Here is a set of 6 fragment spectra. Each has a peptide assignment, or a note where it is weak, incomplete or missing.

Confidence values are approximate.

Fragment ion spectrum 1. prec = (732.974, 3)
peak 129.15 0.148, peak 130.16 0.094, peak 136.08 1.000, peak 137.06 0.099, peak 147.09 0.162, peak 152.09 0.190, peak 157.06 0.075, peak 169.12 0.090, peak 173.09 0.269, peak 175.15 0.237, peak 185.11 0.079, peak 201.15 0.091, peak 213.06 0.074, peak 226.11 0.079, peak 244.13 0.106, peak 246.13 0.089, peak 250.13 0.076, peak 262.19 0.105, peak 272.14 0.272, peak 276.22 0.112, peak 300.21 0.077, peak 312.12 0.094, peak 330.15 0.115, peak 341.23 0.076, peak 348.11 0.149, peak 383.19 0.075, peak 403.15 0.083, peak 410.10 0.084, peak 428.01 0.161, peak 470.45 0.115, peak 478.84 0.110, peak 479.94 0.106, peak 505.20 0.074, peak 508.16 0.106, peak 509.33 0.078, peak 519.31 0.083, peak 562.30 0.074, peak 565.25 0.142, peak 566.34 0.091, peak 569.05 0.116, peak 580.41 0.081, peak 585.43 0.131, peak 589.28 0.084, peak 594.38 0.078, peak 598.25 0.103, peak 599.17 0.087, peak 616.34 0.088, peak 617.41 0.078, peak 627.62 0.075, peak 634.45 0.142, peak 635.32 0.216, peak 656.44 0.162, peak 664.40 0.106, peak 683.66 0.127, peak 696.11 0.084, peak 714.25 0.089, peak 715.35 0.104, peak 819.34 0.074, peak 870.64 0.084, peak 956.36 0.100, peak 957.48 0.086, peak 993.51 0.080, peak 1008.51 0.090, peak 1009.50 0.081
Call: SIQGSST(+79.97)SSSAS(+79.97)STLSHGEVK (10%) or SIQGSSTS(+79.97)SSAS(+79.97)STLSHGEVK (10%) or SIQGSSTSSS(+79.97)AS(+79.97)STLSHGEVK (5%) or SIQGSSTSS(+79.97)SAS(+79.97)STLSHGEVK (5%) or something unlisted (70%)
Localization is not certain.
Identified fragments (first sequence):
peak 129.15 0.148 = y1-18, peak 130.16 0.094 = unknown, peak 136.08 1.000 = unknown, peak 137.06 0.099 = unknown, peak 147.09 0.162 = y1, peak 152.09 0.190 = unknown, peak 157.06 0.075 = unknown, peak 169.12 0.090 = unknown, peak 173.09 0.269 = a2, peak 175.15 0.237 = unknown, peak 185.11 0.079 = unknown, peak 201.15 0.091 = b2, peak 213.06 0.074 = unknown, peak 226.11 0.079 = unknown, peak 244.13 0.106 = unknown, peak 246.13 0.089 = y2, peak 250.13 0.076 = unknown, peak 262.19 0.105 = unknown, peak 272.14 0.272 = unknown, peak 276.22 0.112 = unknown, peak 300.21 0.077 = unknown, peak 312.12 0.094 = b3-17, peak 330.15 0.115 = unknown, peak 341.23 0.076 = unknown, peak 348.11 0.149 = unknown, peak 383.19 0.075 = unknown, peak 403.15 0.083 = unknown, peak 410.10 0.084 = unknown, peak 428.01 0.161 = unknown, peak 470.45 0.115 = unknown, peak 478.84 0.110 = unknown, peak 479.94 0.106 = unknown, peak 505.20 0.074 = unknown, peak 508.16 0.106 = unknown, peak 509.33 0.078 = unknown, peak 519.31 0.083 = unknown, peak 562.30 0.074 = unknown, peak 565.25 0.142 = unknown, peak 566.34 0.091 = unknown, peak 569.05 0.116 = unknown, peak 580.41 0.081 = unknown, peak 585.43 0.131 = unknown, peak 589.28 0.084 = unknown, peak 594.38 0.078 = unknown, peak 598.25 0.103 = y11^2, peak 599.17 0.087 = unknown, peak 616.34 0.088 = unknown, peak 617.41 0.078 = unknown, peak 627.62 0.075 = unknown, peak 634.45 0.142 = unknown, peak 635.32 0.216 = unknown, peak 656.44 0.162 = y6, peak 664.40 0.106 = b13^2, peak 683.66 0.127 = unknown, peak 696.11 0.084 = unknown, peak 714.25 0.089 = unknown, peak 715.35 0.104 = unknown, peak 819.34 0.074 = y15^2, peak 870.64 0.084 = y8, peak 956.36 0.100 = unknown, peak 957.48 0.086 = unknown, peak 993.51 0.080 = unknown, peak 1008.51 0.090 = unknown, peak 1009.50 0.081 = unknown

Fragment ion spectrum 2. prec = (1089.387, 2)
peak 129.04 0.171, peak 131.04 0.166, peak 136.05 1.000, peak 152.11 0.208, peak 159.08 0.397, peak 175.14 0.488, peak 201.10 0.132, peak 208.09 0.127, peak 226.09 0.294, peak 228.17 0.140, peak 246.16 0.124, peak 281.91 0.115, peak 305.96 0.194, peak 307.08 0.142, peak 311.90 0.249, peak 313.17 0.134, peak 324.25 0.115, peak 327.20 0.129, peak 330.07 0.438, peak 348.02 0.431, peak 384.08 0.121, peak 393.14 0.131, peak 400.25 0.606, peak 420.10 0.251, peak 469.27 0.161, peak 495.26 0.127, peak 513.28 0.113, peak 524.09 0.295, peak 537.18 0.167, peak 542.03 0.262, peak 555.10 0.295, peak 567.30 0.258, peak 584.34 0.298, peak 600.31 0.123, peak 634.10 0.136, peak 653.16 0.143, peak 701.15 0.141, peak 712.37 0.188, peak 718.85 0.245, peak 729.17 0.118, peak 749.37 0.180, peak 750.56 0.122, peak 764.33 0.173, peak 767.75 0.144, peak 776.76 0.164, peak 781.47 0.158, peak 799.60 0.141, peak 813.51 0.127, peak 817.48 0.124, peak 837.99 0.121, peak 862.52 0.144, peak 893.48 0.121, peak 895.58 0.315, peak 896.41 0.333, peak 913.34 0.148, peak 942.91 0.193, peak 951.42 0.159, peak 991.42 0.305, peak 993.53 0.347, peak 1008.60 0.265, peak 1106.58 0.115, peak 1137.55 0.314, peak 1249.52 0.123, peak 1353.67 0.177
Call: SASS(+79.97)DTSEELNS(+79.97)QDS(+79.97)PKR (35%) or SAS(+79.97)SDTSEELNS(+79.97)QDS(+79.97)PKR (15%) or SASS(+79.97)DTS(+79.97)EELNSQDS(+79.97)PKR (10%) or SASSDTS(+79.97)EELNS(+79.97)QDS(+79.97)PKR (10%) or something unlisted (30%)
Localization is not certain.
Identified fragments (first sequence):
peak 129.04 0.171 = unknown, peak 131.04 0.166 = a2, peak 136.05 1.000 = unknown, peak 152.11 0.208 = unknown, peak 159.08 0.397 = b2, peak 175.14 0.488 = y1, peak 201.10 0.132 = unknown, peak 208.09 0.127 = unknown, peak 226.09 0.294 = unknown, peak 228.17 0.140 = b3-18, peak 246.16 0.124 = b3, peak 281.91 0.115 = unknown, peak 305.96 0.194 = unknown, peak 307.08 0.142 = unknown, peak 311.90 0.249 = unknown, peak 313.17 0.134 = unknown, peak 324.25 0.115 = unknown, peak 327.20 0.129 = unknown, peak 330.07 0.438 = unknown, peak 348.02 0.431 = unknown, peak 384.08 0.121 = unknown, peak 393.14 0.131 = unknown, peak 400.25 0.606 = y3, peak 420.10 0.251 = unknown, peak 469.27 0.161 = y4-98, peak 495.26 0.127 = unknown, peak 513.28 0.113 = unknown, peak 524.09 0.295 = unknown, peak 537.18 0.167 = unknown, peak 542.03 0.262 = unknown, peak 555.10 0.295 = unknown, peak 567.30 0.258 = y4, peak 584.34 0.298 = y5-98, peak 600.31 0.123 = unknown, peak 634.10 0.136 = unknown, peak 653.16 0.143 = unknown, peak 701.15 0.141 = unknown, peak 712.37 0.188 = y6-98, peak 718.85 0.245 = unknown, peak 729.17 0.118 = unknown, peak 749.37 0.180 = unknown, peak 750.56 0.122 = unknown, peak 764.33 0.173 = unknown, peak 767.75 0.144 = unknown, peak 776.76 0.164 = unknown, peak 781.47 0.158 = unknown, peak 799.60 0.141 = unknown, peak 813.51 0.127 = unknown, peak 817.48 0.124 = unknown, peak 837.99 0.121 = unknown, peak 862.52 0.144 = unknown, peak 893.48 0.121 = unknown, peak 895.58 0.315 = unknown, peak 896.41 0.333 = unknown, peak 913.34 0.148 = unknown, peak 942.91 0.193 = unknown, peak 951.42 0.159 = unknown, peak 991.42 0.305 = unknown, peak 993.53 0.347 = y8-98, peak 1008.60 0.265 = unknown, peak 1106.58 0.115 = y9-98, peak 1137.55 0.314 = unknown, peak 1249.52 0.123 = unknown, peak 1353.67 0.177 = unknown

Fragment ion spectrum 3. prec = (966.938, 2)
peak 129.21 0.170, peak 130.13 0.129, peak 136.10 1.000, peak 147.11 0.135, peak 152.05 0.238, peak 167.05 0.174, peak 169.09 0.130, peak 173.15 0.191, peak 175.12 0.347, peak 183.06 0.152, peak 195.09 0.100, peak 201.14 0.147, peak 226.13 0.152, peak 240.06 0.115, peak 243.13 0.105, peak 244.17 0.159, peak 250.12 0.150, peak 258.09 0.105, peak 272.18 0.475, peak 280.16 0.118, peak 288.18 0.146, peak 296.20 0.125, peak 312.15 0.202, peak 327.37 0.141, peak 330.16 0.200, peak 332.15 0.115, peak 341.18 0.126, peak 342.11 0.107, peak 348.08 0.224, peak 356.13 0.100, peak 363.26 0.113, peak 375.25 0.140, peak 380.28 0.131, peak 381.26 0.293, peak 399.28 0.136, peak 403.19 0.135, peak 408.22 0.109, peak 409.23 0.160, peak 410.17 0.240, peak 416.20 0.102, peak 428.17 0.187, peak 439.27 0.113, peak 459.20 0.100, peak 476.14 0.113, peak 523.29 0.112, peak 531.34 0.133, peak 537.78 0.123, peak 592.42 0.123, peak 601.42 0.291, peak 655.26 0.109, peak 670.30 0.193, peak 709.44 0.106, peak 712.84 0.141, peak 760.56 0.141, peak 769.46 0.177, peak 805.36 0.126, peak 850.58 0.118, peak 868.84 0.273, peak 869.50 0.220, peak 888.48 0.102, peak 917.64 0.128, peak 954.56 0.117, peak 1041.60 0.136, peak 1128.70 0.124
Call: SLES(+79.97)PLSSGKVS(+79.97)PESIR (60%) or SLESPLS(+79.97)SGKVS(+79.97)PESIR (25%) or SLESPLSS(+79.97)GKVS(+79.97)PESIR (5%)
Localization is not certain.
Protein's organism: Mus musculus
Identified fragments (first sequence):
peak 129.21 0.170 = unknown, peak 130.13 0.129 = unknown, peak 136.10 1.000 = unknown, peak 147.11 0.135 = unknown, peak 152.05 0.238 = unknown, peak 167.05 0.174 = unknown, peak 169.09 0.130 = unknown, peak 173.15 0.191 = a2, peak 175.12 0.347 = y1, peak 183.06 0.152 = b2-18, peak 195.09 0.100 = unknown, peak 201.14 0.147 = b2, peak 226.13 0.152 = unknown, peak 240.06 0.115 = unknown, peak 243.13 0.105 = unknown, peak 244.17 0.159 = unknown, peak 250.12 0.150 = unknown, peak 258.09 0.105 = unknown, peak 272.18 0.475 = unknown, peak 280.16 0.118 = unknown, peak 288.18 0.146 = y2, peak 296.20 0.125 = unknown, peak 312.15 0.202 = b3-18, peak 327.37 0.141 = unknown, peak 330.16 0.200 = b3, peak 332.15 0.115 = unknown, peak 341.18 0.126 = unknown, peak 342.11 0.107 = unknown, peak 348.08 0.224 = unknown, peak 356.13 0.100 = unknown, peak 363.26 0.113 = unknown, peak 375.25 0.140 = y3, peak 380.28 0.131 = unknown, peak 381.26 0.293 = unknown, peak 399.28 0.136 = b4-98, peak 403.19 0.135 = unknown, peak 408.22 0.109 = unknown, peak 409.23 0.160 = unknown, peak 410.17 0.240 = unknown, peak 416.20 0.102 = unknown, peak 428.17 0.187 = unknown, peak 439.27 0.113 = unknown, peak 459.20 0.100 = unknown, peak 476.14 0.113 = unknown, peak 523.29 0.112 = unknown, peak 531.34 0.133 = unknown, peak 537.78 0.123 = unknown, peak 592.42 0.123 = unknown, peak 601.42 0.291 = y5, peak 655.26 0.109 = unknown, peak 670.30 0.193 = y6-98 or y12^2, peak 709.44 0.106 = unknown, peak 712.84 0.141 = unknown, peak 760.56 0.141 = unknown, peak 769.46 0.177 = y7-98, peak 805.36 0.126 = unknown, peak 850.58 0.118 = unknown, peak 868.84 0.273 = unknown, peak 869.50 0.220 = unknown, peak 888.48 0.102 = unknown, peak 917.64 0.128 = unknown, peak 954.56 0.117 = y9-98, peak 1041.60 0.136 = y10-98, peak 1128.70 0.124 = unknown

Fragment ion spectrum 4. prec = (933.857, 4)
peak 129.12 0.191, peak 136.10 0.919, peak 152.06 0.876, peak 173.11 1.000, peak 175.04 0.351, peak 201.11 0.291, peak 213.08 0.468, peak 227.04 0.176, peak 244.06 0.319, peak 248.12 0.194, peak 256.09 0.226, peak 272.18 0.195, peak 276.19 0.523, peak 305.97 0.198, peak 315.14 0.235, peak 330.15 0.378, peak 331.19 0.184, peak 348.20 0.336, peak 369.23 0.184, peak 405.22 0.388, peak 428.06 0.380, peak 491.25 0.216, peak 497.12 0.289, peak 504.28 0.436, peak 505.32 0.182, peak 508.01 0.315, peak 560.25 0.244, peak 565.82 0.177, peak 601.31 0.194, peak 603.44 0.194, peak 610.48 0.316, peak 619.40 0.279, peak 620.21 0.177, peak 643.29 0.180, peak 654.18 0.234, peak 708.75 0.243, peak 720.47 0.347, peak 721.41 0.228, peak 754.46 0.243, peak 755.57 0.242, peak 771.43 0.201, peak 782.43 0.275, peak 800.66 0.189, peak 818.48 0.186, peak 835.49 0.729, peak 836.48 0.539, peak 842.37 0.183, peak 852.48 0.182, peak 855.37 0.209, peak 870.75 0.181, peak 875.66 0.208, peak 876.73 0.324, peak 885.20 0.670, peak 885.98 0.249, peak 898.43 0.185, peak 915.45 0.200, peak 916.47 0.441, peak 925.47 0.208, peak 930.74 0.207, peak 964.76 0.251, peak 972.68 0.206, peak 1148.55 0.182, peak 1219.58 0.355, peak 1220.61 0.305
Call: unassigned

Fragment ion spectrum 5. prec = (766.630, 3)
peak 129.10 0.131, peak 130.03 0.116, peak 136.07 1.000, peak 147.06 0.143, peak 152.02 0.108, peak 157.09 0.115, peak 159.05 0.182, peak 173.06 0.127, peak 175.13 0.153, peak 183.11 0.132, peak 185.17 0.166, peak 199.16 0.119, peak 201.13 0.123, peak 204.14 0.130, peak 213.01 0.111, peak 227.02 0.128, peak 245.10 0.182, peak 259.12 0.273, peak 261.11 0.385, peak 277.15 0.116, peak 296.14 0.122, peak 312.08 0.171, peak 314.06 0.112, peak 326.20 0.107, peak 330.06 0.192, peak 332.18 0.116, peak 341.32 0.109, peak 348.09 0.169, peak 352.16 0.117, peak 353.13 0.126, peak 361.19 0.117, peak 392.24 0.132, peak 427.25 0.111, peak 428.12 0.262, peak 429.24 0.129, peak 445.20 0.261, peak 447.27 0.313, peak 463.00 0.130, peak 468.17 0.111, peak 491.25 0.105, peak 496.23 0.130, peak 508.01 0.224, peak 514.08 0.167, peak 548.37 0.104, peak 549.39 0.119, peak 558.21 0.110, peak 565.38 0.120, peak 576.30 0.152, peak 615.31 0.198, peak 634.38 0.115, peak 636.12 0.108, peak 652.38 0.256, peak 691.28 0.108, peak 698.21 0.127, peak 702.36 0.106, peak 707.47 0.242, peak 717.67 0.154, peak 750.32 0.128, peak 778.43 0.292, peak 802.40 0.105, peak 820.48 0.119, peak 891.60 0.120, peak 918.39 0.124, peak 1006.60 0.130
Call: SPESLS(+79.97)S(+79.97)PAM(+15.99)EDLAMEWGGK (50%) or SPES(+79.97)LSS(+79.97)PAM(+15.99)EDLAMEWGGK (30%) or SPES(+79.97)LS(+79.97)SPAM(+15.99)EDLAMEWGGK (10%)
Localization is not certain.
Protein's organism: Mus musculus
Identified fragments (first sequence):
peak 129.10 0.131 = y1-18, peak 130.03 0.116 = unknown, peak 136.07 1.000 = unknown, peak 147.06 0.143 = y1, peak 152.02 0.108 = unknown, peak 157.09 0.115 = a2, peak 159.05 0.182 = imm(W), peak 173.06 0.127 = unknown, peak 175.13 0.153 = unknown, peak 183.11 0.132 = unknown, peak 185.17 0.166 = b2, peak 199.16 0.119 = unknown, peak 201.13 0.123 = unknown, peak 204.14 0.130 = y2, peak 213.01 0.111 = unknown, peak 227.02 0.128 = unknown, peak 245.10 0.182 = unknown, peak 259.12 0.273 = unknown, peak 261.11 0.385 = y3, peak 277.15 0.116 = unknown, peak 296.14 0.122 = b3-18, peak 312.08 0.171 = unknown, peak 314.06 0.112 = b3, peak 326.20 0.107 = unknown, peak 330.06 0.192 = unknown, peak 332.18 0.116 = unknown, peak 341.32 0.109 = unknown, peak 348.09 0.169 = unknown, peak 352.16 0.117 = unknown, peak 353.13 0.126 = unknown, peak 361.19 0.117 = unknown, peak 392.24 0.132 = unknown, peak 427.25 0.111 = unknown, peak 428.12 0.262 = unknown, peak 429.24 0.129 = unknown, peak 445.20 0.261 = unknown, peak 447.27 0.313 = y4, peak 463.00 0.130 = unknown, peak 468.17 0.111 = unknown, peak 491.25 0.105 = unknown, peak 496.23 0.130 = b5-18, peak 508.01 0.224 = unknown, peak 514.08 0.167 = unknown, peak 548.37 0.104 = unknown, peak 549.39 0.119 = unknown, peak 558.21 0.110 = unknown, peak 565.38 0.120 = unknown, peak 576.30 0.152 = y5, peak 615.31 0.198 = unknown, peak 634.38 0.115 = unknown, peak 636.12 0.108 = unknown, peak 652.38 0.256 = unknown, peak 691.28 0.108 = unknown, peak 698.21 0.127 = unknown, peak 702.36 0.106 = unknown, peak 707.47 0.242 = y6, peak 717.67 0.154 = unknown, peak 750.32 0.128 = b7-98, peak 778.43 0.292 = y7, peak 802.40 0.105 = unknown, peak 820.48 0.119 = unknown, peak 891.60 0.120 = y8, peak 918.39 0.124 = b9-98, peak 1006.60 0.130 = y9

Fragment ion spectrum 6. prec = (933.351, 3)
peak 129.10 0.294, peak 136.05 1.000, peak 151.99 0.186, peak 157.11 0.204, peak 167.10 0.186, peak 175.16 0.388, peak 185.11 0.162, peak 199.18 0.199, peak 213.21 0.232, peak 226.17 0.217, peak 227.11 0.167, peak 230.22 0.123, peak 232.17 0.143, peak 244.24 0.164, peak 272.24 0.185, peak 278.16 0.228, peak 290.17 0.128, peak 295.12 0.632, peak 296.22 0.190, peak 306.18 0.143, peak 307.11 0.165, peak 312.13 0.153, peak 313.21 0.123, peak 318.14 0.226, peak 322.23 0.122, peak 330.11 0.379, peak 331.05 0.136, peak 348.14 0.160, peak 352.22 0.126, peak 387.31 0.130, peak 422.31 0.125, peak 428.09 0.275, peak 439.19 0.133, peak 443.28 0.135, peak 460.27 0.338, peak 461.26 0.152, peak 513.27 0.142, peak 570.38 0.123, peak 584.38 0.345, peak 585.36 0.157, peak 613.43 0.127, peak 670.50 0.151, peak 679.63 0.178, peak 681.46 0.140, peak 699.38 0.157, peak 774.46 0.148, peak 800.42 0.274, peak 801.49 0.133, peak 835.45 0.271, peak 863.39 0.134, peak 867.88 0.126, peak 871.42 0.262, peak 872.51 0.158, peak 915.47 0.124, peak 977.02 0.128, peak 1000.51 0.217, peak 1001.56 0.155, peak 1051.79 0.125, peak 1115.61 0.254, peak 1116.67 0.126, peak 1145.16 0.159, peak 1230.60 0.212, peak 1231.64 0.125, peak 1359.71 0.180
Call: not identified

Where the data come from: Organism(s): Mus musculus. Spectrometer: Orbitrap Fusion Lumos. Fragment tolerance: 0.5 m/z.